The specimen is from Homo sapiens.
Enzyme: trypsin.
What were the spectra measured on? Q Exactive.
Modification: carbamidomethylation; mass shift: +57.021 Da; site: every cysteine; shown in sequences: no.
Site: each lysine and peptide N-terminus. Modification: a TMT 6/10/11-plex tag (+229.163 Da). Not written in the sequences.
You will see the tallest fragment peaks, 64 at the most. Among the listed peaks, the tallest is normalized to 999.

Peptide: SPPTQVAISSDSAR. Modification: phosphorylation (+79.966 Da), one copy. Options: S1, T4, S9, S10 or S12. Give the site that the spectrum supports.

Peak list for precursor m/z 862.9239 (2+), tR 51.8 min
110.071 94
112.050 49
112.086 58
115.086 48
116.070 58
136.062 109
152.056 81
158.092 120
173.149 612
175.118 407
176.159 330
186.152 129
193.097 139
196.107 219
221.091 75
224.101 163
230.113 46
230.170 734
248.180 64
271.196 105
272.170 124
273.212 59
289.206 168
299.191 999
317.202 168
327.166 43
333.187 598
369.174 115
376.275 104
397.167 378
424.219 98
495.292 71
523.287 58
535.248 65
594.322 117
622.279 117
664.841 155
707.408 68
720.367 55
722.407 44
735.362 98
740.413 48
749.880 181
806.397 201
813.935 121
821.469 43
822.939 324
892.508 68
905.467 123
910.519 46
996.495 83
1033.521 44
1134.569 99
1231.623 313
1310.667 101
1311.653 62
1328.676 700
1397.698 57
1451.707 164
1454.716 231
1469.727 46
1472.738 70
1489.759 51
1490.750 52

Assigned site S1: S[Phospho]PPTQVAISSDSAR. S1 fits b1 at 397.167, y12 at 1231.623 and y13 at 1328.676; the alternative, T4, fails to. A modification at S1 accounts for b1 at 397.167, y12 at 1231.623 and y13 at 1328.676, whereas one at S9 does not. Judged by b1 at 397.167, y12 at 1231.623 and y13 at 1328.676, the fit is to S1 and not to S10.

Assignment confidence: very strong
Peaks accounted for: y1 = 175.118, y3 = 333.187, y5 = 535.248, y6 = 622.279, y7 = 735.362, y8 = 806.397, y9 = 905.467, y10 = 1033.521, y11 = 1134.569, y12 = 1231.623, y13 = 1328.676, y13^2 = 664.841, b1 = 397.167, y1-NH3 = 158.092, y13-H2O = 1310.667, y13-NH3 = 1311.653, b5-H3PO4 = 722.407, b6-H3PO4 = 821.469, b7-H3PO4 = 892.508, a1 = 369.174, p-H3PO4^2 = 813.935, int PTQ = 327.166, int PPTQ = 424.219, int PPTQV = 523.287, int PPTQVA = 594.322, imm. R-NH3 = 112.086, cleaved tag = 230.170